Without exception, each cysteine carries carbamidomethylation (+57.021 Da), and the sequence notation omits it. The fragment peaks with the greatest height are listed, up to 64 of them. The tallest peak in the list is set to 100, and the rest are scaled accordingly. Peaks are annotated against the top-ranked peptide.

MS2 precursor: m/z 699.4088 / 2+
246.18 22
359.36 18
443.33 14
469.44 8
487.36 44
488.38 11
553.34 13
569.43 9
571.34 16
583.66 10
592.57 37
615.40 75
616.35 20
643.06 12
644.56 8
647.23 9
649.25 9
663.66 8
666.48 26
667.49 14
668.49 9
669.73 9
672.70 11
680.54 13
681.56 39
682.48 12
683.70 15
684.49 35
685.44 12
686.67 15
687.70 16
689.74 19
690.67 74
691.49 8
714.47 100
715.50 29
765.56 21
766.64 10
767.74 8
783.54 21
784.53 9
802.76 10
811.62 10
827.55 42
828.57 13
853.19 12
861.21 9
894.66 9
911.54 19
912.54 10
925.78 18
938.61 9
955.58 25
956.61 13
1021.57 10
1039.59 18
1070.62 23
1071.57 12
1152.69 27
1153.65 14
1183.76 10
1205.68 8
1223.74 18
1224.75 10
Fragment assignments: y2 (246.18) | y3 (359.36) | y4 (487.36) | y5 (615.40) | y6 (714.47) | y7 (827.55) | y8 (955.58) | y9 (1070.62) | y10 (1183.76) | y10²⁺ (592.57) | y11²⁺ (643.06) | b4 (443.33) | b5 (571.34) | b6 (684.49) | b7 (783.54) | b8 (911.54) | b9 (1039.59) | b10 (1152.69) | b11 (1223.74) | y4-H2O (469.44) | y8-NH3 (938.61) | b5-H2O (553.34) | b6-H2O (666.48) | b7-H2O (765.56) | b9-H2O (1021.57) | b11-H2O (1205.68) | precursor-H2O²⁺ (690.67) | y4+i (488.38) | y5+i (616.35) | b6-H2O+i (667.49) | b6+i (685.44) | y6+i (715.50) | b7-H2O+i (766.64) | b7+i (784.53) | y7+i (828.57) | b8+i (912.54) | y8+i (956.61) | y9+i (1071.57) | b10+i (1153.65) | b11+i (1224.75)
Suggested sequence: LTLDQIVQQLAR (very high)
Modified residues: none
Molecular formula: C61H108N18O19
Calculated mass: 1396.8038 Da
Precursor mass error: -0.5 ppm
Matched intensity: 76%
Cleavages seen: 11 of 11
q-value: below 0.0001
Measured neutral mass: 1396.803 Da
Residues the ladder does not order: none

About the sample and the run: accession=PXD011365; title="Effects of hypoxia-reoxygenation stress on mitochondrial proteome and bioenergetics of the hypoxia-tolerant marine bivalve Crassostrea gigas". The sample material stems from Magallana gigas. Sample details: material: gill mitochondria; extract: phosphoprotein-enriched mitochondrial proteins. Digestion of the proteins employed trypsin. Fragment masses are of low resolution, good to about 0.5 m/z.